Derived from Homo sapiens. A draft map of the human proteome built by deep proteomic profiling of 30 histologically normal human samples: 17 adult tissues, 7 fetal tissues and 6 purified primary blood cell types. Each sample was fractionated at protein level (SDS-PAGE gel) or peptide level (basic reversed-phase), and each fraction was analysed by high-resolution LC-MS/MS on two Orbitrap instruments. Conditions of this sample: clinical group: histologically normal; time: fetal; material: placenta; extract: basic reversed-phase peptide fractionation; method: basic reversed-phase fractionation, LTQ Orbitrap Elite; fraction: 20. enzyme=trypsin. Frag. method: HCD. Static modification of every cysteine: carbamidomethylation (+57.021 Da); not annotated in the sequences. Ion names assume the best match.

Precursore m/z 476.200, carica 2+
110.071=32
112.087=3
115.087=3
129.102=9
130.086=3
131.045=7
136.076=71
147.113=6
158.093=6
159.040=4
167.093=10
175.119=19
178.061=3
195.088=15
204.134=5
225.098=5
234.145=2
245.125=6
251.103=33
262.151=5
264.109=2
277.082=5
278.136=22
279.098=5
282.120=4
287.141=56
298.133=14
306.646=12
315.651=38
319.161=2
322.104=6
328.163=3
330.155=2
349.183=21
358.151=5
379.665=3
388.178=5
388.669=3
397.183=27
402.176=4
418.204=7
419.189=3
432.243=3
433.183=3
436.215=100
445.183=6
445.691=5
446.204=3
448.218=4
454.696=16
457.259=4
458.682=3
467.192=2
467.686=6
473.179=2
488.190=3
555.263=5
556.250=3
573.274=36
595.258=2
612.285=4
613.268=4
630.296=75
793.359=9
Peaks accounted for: imm. H at 110.071 | imm. R-17 at 112.087 | a(1) at 131.045 | imm. Y at 136.076 | y(1)-17 at 158.093 | b(1) at 159.040 | internal GH-28 at 167.093 | y(1) at 175.119 | internal GH at 195.088 | internal HS at 225.098 | y(2)-17 at 245.125 | y(2) at 262.151 | internal GHS-18 at 264.109 | y(5)-18^2 at 278.136 | internal GHS at 282.120 | y(5)^2 at 287.141 | y(6)-18^2 at 306.646 | y(6)^2 at 315.651 | b(2) at 322.104 | y(3) at 349.183 | internal YGH at 358.151 | y(7)-18^2 at 388.178 | y(7)-17^2 at 388.669 | y(7)^2 at 397.183 | y(4)-18 at 418.204 | y(4)-17 at 419.189 | y(4) at 436.215 | internal YGHS at 445.183 | parent-18^2 at 467.192 | parent-17^2 at 467.686 | y(5)-18 at 555.263 | y(5)-17 at 556.250 | y(5) at 573.274 | y(6)-18 at 612.285 | y(6)-17 at 613.268 | y(6) at 630.296 | y(7) at 793.359
Interpretation: [Carbamyl]-DYGHSSSR
Assignment confidence: 99%
Alternatives: none found
Molecular formula: C37H54N14O16; Order not fixed by the main ion series: none